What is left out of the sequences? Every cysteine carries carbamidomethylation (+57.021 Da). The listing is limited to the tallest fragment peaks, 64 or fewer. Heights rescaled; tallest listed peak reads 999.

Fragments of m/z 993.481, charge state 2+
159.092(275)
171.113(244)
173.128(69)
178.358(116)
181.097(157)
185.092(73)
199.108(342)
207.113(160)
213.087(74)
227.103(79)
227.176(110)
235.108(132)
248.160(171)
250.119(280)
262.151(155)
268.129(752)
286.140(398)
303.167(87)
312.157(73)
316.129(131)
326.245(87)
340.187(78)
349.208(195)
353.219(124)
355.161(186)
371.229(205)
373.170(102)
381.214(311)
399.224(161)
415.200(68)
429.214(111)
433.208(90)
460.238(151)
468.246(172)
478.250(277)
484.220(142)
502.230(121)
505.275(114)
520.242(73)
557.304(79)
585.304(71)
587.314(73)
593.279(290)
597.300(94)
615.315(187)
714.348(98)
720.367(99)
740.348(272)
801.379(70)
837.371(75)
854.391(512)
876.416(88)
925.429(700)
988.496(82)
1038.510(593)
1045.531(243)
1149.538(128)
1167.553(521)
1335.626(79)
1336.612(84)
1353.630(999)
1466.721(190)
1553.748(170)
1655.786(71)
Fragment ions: 248.160 = y2, 349.208 = y3, 478.250 = y4, 593.279 = y5, 740.348 = y6, 854.391 = y7, 925.429 = y8, 1038.510 = y9, 1167.553 = y10, 1353.630 = y11, 1466.721 = y12, 1553.748 = y13, 235.108 = b2, 433.208 = b4, 520.242 = b5, 460.238 = y4-H2O, 837.371 = y7-NH3, 1149.538 = y10-H2O, 1335.626 = y11-H2O, 1336.612 = y11-NH3, 415.200 = b4-H2O, 502.230 = b5-H2O, 615.315 = b6-H2O, 207.113 = a2, 171.113 = PT-CO internal, 181.097 = PT-H2O internal, 185.092 = SP internal, 199.108 = PT internal, 268.129 = SPT-H2O internal, 286.140 = SPT internal, 316.129 = WE internal, 373.170 = SPTS internal, 399.224 = PTSI internal, 429.214 = IWE internal, 585.304 = PTSIW internal, 714.348 = PTSIWE internal, 159.092 = imm W
Putative IDs:
1. FSPTSIWELANFDETTK	99%
Molecular formula: C91H132N20O30; Theoretical neutral mass: 1984.9418 Da; Explained intensity: 73%; Cleavages seen: 13 of 16; Measured neutral mass: 1984.947 Da

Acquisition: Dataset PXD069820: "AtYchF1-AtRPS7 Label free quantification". The material is from Arabidopsis thaliana. Total protein from 11-day-old whole seedlings, chloroform-methanol precipitation, urea lysis, DTT/iodoacetamide, overnight tryptic digestion, C18 desalting; label-free LC-MS/MS on an Orbitrap Fusion Lumos. Experimental condition: material: whole seedlings; time: 11 days old. Peptides were produced with trypsin as the protease. Instrument used: Orbitrap Fusion Lumos. Fragmentation used: HCD.